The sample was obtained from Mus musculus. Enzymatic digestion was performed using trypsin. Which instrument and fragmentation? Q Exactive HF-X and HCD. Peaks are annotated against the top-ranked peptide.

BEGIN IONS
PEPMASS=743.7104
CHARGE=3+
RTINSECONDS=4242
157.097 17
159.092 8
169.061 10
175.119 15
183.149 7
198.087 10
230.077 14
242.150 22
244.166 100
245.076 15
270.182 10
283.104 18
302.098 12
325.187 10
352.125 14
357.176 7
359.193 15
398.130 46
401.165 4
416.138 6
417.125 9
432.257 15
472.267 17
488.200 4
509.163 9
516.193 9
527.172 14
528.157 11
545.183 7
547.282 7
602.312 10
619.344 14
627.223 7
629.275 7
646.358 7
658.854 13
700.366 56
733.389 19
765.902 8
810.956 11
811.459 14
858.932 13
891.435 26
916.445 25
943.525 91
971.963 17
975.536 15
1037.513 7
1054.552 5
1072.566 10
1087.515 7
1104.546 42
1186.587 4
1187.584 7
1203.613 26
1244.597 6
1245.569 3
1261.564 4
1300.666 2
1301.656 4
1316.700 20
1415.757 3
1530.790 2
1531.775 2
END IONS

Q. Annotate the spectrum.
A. 175.119 = y1, 432.257 = y3, 547.282 = y4, 646.358 = y5, 891.435 = y7, 1104.546 = y9, 1203.613 = y10, 602.312 = y10^2+, 1316.700 = y11, 658.854 = y11^2+, 1415.757 = y12, 1530.790 = y13, 765.902 = y13^2+, 858.932 = y15^2+, 916.445 = y16^2+, 157.097 = b2, 270.182 = b3, 1087.515 = y9-NH3, 1186.587 = y10-NH3, 971.963 = y17-NH3^2+, 302.098 = internal DGE, 357.176 = internal LQD, 401.165 = internal GEDV, 417.125 = internal DGED

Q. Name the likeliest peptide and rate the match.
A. GVLQDGEDVLVNVNMVDKER (0.99)
Likely co-fragmented peptide: EGGGDEPLNFLDPK, charge 2, m/z 744.35; its peaks: 244.166 = y2, 359.193 = y3, 416.138 = b5, 545.183 = b6, 619.344 = y5, 733.389 = y6, 943.525 = y8, 1072.566 = y9